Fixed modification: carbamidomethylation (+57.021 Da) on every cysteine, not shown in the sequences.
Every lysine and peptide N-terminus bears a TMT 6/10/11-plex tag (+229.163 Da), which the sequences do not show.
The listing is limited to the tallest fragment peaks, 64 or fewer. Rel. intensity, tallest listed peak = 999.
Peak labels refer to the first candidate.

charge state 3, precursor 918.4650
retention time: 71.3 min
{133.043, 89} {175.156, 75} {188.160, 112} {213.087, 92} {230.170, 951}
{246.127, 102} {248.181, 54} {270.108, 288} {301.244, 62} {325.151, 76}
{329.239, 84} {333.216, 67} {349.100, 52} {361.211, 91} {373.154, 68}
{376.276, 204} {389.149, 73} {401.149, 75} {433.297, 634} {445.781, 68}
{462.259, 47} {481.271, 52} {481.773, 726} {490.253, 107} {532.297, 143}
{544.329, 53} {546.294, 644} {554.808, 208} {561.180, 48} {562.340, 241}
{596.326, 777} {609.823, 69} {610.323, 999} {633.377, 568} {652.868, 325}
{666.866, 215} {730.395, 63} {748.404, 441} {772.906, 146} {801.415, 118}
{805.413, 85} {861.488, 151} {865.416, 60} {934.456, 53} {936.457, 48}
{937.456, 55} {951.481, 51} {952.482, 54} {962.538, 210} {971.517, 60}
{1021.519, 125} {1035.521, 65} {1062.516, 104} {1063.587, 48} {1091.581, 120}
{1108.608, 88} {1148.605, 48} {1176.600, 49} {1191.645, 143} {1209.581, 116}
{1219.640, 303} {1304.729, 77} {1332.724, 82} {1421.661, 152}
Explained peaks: 376.28 = y1; 433.30 = y2; 562.34 = y3; 633.38 = y4; 748.40 = y5; 861.49 = y6; 1021.52 = y7; 1209.58 = y9; 1421.66 = y11; 361.21 = b1; 490.25 = b2; 962.54 = b4; 481.77 = b4²⁺; 1091.58 = b5; 546.29 = b5²⁺; 1219.64 = b6; 610.32 = b6²⁺; 1332.72 = b7; 666.87 = b7²⁺; 772.91 = b9²⁺; 801.42 = b10²⁺; 544.33 = y3-H2O; 730.40 = y5-H2O; 333.22 = a1; 462.26 = a2; 1063.59 = a5; 1191.65 = a6; 1304.73 = a7; 213.09 = internal-PD; 270.11 = internal-PDG; 349.10 = internal-GMC; 389.15 = internal-CID; 401.15 = internal-PDGM; 561.18 = internal-PDGMC; 133.04 = C(cam) immonium; 230.17 = cleaved tag
Proposed sequence: MEKDEQIPDGMCIDAEGK
Estimated probability: 99%
Mods: only the fixed ones; Elemental formula: C107[13C]12H196N25[15N]3O39S3; Error: +1.5 ppm; Intensity explained: 73%; Cleavages seen: 15 of 17; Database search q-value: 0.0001; Protein: Regucalcin (Rgn, Q64374); Location: 196-213; Protein's organism: Mus musculus

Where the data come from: This sample is of Mus musculus origin. Sample conditions: material: liver. The digest was prepared with trypsin. The measurements were made on Q Exactive HF.